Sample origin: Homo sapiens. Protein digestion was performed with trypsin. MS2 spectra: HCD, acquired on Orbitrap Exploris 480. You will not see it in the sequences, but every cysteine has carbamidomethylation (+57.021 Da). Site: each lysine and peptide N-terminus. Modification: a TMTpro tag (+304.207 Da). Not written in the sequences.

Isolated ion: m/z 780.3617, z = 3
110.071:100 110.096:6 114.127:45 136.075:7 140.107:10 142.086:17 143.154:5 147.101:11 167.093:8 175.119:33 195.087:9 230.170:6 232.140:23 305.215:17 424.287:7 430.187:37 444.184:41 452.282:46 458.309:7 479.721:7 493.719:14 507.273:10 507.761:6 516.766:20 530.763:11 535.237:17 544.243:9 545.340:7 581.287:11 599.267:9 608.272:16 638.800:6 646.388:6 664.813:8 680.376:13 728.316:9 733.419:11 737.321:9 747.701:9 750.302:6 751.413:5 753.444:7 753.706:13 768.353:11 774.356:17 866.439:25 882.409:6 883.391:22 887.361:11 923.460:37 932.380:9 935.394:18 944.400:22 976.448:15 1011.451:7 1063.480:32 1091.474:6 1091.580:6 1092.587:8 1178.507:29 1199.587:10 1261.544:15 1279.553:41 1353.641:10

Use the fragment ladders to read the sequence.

From precursor m/z 780.3617 and charge 3+, the neutral mass comes to 2338.063 Da.

y-ion ladder, read starting at the C-terminus, from H2O plus a proton (19.018):
y1 175.119: +156.101 = R
y? 458.309: +283.190 = an unresolved gap
y? 545.340: +87.031 = S
y? 646.388: +101.048 = T
y? 733.419: +87.031 = S
y? 976.448: +243.029 = Y(+79.97)
y? 1063.480: +87.032 = S
y? 1178.507: +115.027 = D
y? 1279.553: +101.046 = T
Beyond the last y ion, up to the whole peptide (MH+): 1059.52 = an unresolved gap

Series: b; read from: N-terminus; start: a proton (1.007):
b1 452.282: +451.275 = F with the terminal +304.21
b3 680.376: +228.094 = possibly D + L/I, or E + V, or M + P, or N + N
b4 751.413: +71.037 = A
b5 866.439: +115.026 = D
b6 923.460: +57.021 = G

Across the two ladders, b 923.460 to the complement of y 1279.553: 137.06 = H

So far the sequence reads F<228.094>ADGHTDSY(ph)STS<283.190>R, with masses in place of the unread parts.

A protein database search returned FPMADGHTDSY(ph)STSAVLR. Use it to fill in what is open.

PM weighs 228.093, for the gap of 228.094.
AVL weighs 283.190, for the gap of 283.190.
Total: 2338.063 Da calculated, 2338.063 Da from the precursor.

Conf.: 99%
Fragment assignments: imm. H (110.071), b1 (452.282), y11 (1279.553), b6 (923.460), y1 (175.119), y9 (1063.480), y10 (1178.507), b5 (866.439), y17^2 (944.400), y17-18^2 (935.394), cleaved tag (305.215), precursor-18^3 (774.356), y11-18 (1261.544), y8 (976.448), b3 (680.376), b7^2 (530.763), y16-17^2 (887.361), y7 (733.419), b8^2 (581.287), precursor-98^3 (747.701), y13^2 (737.321), y13-18^2 (728.316), int(GH) (195.087), b14-18^2 (932.380), int(GH-28) (167.093), y5 (545.340), imm. Y (136.075), y8-18^2 (479.721), a1 (424.287), y4 (458.309), b9^2 (638.800), y6 (646.388), b4 (751.413)